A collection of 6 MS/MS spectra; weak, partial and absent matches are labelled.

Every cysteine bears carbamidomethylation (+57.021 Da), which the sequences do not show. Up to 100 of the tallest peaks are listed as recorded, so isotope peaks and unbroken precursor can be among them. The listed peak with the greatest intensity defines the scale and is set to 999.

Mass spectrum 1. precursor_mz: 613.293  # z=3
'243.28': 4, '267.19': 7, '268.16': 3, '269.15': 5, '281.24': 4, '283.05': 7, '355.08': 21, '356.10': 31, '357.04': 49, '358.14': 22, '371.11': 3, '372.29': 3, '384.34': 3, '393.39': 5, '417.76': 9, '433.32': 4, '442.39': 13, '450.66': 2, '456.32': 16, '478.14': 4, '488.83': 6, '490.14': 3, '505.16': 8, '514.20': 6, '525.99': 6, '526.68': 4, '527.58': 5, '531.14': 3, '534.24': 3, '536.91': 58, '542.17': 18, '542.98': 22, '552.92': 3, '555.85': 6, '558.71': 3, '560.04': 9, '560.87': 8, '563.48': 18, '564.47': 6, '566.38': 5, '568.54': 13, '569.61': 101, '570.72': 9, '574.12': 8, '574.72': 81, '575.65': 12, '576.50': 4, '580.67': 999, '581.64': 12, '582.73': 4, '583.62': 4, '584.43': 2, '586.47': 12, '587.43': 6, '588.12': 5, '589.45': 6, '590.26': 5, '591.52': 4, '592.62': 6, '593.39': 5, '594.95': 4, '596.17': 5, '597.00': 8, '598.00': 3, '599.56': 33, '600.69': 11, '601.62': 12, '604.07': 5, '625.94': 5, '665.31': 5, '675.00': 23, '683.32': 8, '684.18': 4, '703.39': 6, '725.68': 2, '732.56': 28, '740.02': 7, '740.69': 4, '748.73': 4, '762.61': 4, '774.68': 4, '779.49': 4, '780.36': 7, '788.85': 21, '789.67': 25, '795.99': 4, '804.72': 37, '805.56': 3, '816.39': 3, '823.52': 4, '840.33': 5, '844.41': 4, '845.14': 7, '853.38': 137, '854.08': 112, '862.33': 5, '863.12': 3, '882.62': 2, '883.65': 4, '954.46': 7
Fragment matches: 356.10 y3-18 | 536.91 b15-98^3 | 569.61 b15^3 | 580.67 parent-98^3 | 599.56 y10^2 | 675.00 b12^2 | 732.56 b13^2 | 788.85 b14^2 | 804.72 b15-98^2 | 853.38 b15^2
Proposed peptide: ASSRAS[+79.9663]SRPRPDDLEI at M+1
Est. probability: 0.30
Lower-ranked matches: ASS[+79.9663]RASSRPRPDDLEI at M+1, probability 0.25; AS[+79.9663]SRASSRPRPDDLEI at M+1, probability 0.20; ASSRASS[+79.9663]RPRPDDLEI at M+1, probability 0.10
Too few site-determining ions to place the modification firmly.

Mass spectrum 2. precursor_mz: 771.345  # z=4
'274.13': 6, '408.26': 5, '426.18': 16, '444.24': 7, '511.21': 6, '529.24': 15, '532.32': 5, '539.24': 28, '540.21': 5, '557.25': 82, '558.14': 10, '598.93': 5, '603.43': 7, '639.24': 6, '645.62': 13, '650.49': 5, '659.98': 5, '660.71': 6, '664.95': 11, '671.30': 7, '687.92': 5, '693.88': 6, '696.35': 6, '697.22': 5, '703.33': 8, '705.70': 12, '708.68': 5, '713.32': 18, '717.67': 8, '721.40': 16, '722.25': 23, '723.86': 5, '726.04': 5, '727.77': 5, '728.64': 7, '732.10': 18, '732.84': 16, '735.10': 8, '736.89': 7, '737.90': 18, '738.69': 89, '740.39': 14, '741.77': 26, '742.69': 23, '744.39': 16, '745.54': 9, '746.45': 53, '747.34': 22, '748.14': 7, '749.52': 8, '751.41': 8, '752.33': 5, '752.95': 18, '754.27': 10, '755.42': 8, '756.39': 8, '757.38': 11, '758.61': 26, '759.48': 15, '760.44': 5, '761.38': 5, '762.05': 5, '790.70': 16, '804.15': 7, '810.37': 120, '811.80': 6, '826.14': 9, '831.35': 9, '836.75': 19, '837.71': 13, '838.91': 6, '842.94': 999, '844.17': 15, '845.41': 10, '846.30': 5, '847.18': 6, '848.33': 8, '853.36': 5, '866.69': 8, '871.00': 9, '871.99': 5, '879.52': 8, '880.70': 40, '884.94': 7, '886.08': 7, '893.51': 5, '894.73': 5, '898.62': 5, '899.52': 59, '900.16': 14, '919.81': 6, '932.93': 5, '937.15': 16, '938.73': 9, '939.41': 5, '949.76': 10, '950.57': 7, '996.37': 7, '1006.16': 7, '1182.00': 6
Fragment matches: 539.24 y9-98^2 | 741.77 y12^2 | 810.37 b8 or y13^2
Proposed peptide: KPAHTSTSPLSPEEHYSGCDVS[+79.9663]PHQPR at M+1
Est. probability: 0.35
Lower-ranked matches: KPAHTSTSPLS[+79.9663]PEEHYSGCDVSPHQPR at M+1, probability 0.10; KPAHTSTSPLSPEEHYS[+79.9663]GCDVSPHQPR at M+1, probability 0.10
Too few site-determining ions to place the modification firmly.

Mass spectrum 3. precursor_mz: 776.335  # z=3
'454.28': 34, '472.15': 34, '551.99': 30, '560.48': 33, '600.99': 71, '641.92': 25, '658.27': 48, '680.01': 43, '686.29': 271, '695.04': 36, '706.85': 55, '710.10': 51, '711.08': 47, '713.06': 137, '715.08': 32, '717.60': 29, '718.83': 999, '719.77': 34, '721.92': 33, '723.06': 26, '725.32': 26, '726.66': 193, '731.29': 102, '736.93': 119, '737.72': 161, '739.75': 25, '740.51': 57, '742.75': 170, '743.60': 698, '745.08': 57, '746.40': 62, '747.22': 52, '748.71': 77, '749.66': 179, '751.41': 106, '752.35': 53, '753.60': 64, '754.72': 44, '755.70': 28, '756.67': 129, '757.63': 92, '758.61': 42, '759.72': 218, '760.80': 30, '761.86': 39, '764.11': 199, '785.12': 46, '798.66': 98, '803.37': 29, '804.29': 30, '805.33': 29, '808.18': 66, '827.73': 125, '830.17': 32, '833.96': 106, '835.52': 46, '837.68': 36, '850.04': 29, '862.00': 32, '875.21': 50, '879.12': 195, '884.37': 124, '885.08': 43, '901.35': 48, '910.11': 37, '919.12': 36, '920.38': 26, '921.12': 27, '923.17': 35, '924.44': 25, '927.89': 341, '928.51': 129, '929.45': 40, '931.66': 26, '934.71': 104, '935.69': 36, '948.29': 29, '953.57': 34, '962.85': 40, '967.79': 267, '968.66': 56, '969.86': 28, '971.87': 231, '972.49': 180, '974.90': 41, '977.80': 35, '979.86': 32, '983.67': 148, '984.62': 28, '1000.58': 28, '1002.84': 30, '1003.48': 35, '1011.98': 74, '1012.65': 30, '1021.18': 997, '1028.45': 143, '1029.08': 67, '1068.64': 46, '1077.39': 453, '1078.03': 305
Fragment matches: 472.15 b5 | 718.83 y19^3 | 731.29 b8 | 743.60 parent-98^3 | 798.66 y13^2 | 833.96 y14^2 | 879.12 y16-98^2 | 927.89 y16^2 or b18-98^2 | 1021.18 y18^2 | 1028.45 b11-98 or y19-98^2 | 1077.39 y19^2
Proposed peptide: TALGESTAS[+79.9663]LDS[+79.9663]TTRDEGVQK at M+1
Est. probability: 0.40
Lower-ranked matches: TALGESTAS[+79.9663]LDSTT[+79.9663]RDEGVQK at M+1, probability 0.25; TALGESTAS[+79.9663]LDST[+79.9663]TRDEGVQK at M+1, probability 0.15; TALGESTASLDS[+79.9663]TT[+79.9663]RDEGVQK at M+1, probability 0.05
Too few site-determining ions to place the modification firmly.

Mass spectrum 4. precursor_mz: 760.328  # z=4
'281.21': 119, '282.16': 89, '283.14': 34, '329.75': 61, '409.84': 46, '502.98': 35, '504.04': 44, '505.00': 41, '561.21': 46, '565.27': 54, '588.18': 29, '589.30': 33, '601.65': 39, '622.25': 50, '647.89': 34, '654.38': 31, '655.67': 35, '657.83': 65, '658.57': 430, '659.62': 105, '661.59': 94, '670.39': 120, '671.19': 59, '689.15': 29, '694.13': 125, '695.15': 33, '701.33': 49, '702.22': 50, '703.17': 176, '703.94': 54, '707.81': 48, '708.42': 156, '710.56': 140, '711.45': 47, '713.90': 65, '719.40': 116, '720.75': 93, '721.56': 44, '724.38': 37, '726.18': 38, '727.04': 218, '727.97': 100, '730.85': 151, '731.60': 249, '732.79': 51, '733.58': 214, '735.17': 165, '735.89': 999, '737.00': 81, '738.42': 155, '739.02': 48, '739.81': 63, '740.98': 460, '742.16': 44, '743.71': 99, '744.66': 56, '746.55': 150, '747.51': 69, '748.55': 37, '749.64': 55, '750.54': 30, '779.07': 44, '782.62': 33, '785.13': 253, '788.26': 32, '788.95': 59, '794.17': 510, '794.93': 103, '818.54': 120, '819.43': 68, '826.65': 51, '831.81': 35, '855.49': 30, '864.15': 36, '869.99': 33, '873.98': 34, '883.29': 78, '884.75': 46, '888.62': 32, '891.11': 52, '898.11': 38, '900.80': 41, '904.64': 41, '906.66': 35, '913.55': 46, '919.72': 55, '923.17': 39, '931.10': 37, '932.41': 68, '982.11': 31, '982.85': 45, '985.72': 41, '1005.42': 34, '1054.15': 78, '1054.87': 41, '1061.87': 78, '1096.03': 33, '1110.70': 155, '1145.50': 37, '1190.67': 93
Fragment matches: 281.21 y5^2 | 561.21 y5 | 658.57 y6 | 659.62 y6 M+1 | 670.39 b6-98 or b18-98^3 | 703.17 b18^3 | 719.40 y19^3 | 735.89 parent-98^4 | 740.98 b19^3 | 794.17 b20^3 | 818.54 y7 | 819.43 y7 M+1 | 883.29 b7 | 1110.70 b19^2 | 1190.67 b20^2
Proposed peptide: AEREDS[+79.9663]DGQGNHRENSPFLCPLDASR at M+1
Est. probability: 0.60
Lower-ranked matches: AEREDSDGQGNHRENS[+79.9663]PFLCPLDASR at M+1, probability 0.25; AEREDS[+79.9663]DGQGNHREN[+0.9840]SPFLCPLDASR, probability 0.05

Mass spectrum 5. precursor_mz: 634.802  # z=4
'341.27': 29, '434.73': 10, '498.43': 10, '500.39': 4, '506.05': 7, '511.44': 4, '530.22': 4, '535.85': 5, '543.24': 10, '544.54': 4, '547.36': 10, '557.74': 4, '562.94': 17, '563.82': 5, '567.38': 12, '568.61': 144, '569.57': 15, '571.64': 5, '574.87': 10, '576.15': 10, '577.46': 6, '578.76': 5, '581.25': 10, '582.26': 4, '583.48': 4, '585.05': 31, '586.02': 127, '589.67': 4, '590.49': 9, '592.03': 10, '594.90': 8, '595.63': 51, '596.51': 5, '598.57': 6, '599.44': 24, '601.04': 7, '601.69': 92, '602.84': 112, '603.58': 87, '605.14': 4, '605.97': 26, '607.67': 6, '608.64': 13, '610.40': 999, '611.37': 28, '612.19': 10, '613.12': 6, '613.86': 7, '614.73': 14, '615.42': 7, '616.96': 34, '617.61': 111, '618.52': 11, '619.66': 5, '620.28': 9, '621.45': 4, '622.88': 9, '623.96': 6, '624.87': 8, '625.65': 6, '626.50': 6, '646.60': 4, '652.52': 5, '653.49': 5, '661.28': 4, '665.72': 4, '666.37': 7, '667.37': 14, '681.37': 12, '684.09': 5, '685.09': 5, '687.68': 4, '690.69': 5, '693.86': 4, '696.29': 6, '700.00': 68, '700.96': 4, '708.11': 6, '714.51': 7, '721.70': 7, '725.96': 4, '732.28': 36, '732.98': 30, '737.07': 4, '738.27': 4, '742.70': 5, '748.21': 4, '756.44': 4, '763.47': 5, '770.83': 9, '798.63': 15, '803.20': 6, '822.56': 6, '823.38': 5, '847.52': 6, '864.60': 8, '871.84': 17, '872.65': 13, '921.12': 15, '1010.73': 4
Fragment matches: 341.27 y3 | 602.84 y11^2 | 610.40 parent-98^4 | 617.61 b11-98^2 | 700.00 b19-98^3
Proposed peptide: AAS[+79.9663]RDQLRDAS[+79.9663]PPPAFKPEPPK at M+1
Est. probability: 0.85
Chemical formula: C105H169N31O38P2
Backbone bonds with an ion: 2 of 21

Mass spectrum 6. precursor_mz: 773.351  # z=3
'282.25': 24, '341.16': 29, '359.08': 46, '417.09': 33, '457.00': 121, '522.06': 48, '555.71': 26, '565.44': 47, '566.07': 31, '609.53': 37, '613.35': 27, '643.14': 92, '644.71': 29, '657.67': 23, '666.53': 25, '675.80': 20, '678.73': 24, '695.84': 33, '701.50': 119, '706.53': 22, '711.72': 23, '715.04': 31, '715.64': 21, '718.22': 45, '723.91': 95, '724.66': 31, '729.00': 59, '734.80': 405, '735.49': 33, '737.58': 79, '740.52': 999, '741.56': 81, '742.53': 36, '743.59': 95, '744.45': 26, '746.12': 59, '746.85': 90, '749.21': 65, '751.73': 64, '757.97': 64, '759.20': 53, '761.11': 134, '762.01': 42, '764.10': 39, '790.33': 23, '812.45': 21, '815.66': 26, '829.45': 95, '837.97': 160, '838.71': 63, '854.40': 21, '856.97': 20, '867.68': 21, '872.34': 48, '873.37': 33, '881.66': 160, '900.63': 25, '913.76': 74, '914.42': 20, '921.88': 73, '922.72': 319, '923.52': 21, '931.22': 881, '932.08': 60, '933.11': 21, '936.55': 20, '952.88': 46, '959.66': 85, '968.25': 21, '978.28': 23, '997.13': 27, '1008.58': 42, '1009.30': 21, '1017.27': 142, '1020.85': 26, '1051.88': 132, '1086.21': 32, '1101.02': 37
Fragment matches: 359.08 y4-98 | 457.00 y4 | 643.14 y6 | 701.50 b19-98^3 | 723.91 b12^2 | 740.52 parent-98^3 | 837.97 b14^2 | 881.66 b15^2 | 931.22 b16^2 | 959.66 b17^2 or y17^2 | 1017.27 b18^2 or y18^2 | 1051.88 b19-98^2
Proposed peptide: QRDLYRPLSSDDLDSVGDS[+79.9663]V at M+1
Est. probability: 0.95
Chemical formula: C93H150N27O40P
Backbone bonds with an ion: 4 of 19

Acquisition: The sample was obtained from Mus musculus. The study asks whether chitinase-like protein 3 (CHIL3), secreted by endothelial colony-forming cells, acts as a niche factor for neural stem cells. Mouse secondary neurospheres were cultured with recombinant CHIL3 or with control medium plus FGF-2 and EGF for 3 or 7 days, and their phosphoproteomes were compared by label-free nanoLC-MS/MS. The proteins were cleaved with trypsin. Run on LTQ Orbitrap. Fragment masses are of low resolution, good to about 0.5 m/z.